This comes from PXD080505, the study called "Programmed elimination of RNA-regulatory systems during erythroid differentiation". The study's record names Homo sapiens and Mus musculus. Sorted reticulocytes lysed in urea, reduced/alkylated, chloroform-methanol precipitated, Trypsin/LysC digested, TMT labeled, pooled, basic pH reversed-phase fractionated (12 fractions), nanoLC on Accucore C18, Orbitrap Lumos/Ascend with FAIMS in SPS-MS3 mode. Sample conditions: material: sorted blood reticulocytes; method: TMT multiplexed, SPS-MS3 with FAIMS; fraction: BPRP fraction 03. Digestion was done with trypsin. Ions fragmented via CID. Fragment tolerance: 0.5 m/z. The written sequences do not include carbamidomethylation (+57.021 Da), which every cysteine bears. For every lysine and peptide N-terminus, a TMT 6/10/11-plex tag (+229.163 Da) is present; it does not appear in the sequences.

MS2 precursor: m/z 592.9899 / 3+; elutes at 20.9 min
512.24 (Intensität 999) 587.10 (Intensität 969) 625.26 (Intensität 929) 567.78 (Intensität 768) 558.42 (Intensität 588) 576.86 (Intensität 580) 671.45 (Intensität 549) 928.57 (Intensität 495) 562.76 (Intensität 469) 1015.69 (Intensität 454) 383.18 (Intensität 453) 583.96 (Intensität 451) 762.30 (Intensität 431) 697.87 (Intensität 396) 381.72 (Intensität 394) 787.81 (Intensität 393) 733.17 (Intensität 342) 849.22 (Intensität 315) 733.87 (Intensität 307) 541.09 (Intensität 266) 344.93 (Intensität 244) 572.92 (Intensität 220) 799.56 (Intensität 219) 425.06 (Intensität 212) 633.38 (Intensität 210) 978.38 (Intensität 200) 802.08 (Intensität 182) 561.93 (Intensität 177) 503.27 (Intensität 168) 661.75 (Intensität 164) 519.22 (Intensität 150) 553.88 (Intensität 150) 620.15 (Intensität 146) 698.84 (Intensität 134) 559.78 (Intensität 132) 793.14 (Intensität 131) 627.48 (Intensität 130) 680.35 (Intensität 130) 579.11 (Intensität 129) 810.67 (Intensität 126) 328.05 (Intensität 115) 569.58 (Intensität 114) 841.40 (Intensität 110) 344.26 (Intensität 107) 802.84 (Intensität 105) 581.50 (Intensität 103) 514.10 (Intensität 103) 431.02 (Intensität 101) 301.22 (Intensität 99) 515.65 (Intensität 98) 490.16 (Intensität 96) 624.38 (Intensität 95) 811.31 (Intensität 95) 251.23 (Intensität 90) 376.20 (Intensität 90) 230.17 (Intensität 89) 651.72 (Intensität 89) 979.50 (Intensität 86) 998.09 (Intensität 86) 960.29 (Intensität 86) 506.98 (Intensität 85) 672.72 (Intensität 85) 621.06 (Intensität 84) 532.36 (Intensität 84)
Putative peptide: LSQLQESHLEAHR
Certainty: very strong, 99%
Chemical formula: C73[13C]4H126N23[15N]O24
Calculated mass: 1775.9481 Da
Precursor error: -0.1 ppm
Backbone bonds with an ion: 10 of 12
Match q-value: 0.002
Protein match: Epidermal growth factor receptor substrate 15-like 1 (Eps15l1, Q60902)
Protein's organism: Mus musculus
Assigned peaks: 381.72 y6(2+), 383.18 y3, 490.16 y8(2+), 512.24 y4, 553.88 y9(2+), 558.42 b3, 576.86 b8(2+), 587.10 parent-H2O(3+), 625.26 y5, 633.38 b9(2+), 671.45 b4, 697.87 b10(2+), 733.17 b11(2+), 762.30 y6, 793.14 b12-H2O(2+), 799.56 b5, 802.08 b12(2+), 849.22 y7, 928.57 b6, 978.38 y8, 979.50 y8 iso1, 1015.69 b7